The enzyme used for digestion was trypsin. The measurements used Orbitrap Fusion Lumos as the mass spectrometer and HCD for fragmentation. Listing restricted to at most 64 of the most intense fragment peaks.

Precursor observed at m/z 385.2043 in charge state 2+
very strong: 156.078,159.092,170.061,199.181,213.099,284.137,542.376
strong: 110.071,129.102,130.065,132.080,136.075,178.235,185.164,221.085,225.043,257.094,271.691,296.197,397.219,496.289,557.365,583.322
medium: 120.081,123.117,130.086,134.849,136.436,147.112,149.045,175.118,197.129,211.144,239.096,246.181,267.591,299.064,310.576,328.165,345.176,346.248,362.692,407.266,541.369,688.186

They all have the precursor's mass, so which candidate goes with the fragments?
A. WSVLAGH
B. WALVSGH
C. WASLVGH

Which one? A, WSVLAGH.

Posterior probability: 0.99
Identified fragments: 110.071 (immonium H) | 156.078 (y1) | 159.092 (immonium W) | 213.099 (y2) | 284.137 (y3) | 397.219 (y4) | 496.289 (y5) | 583.322 (y6)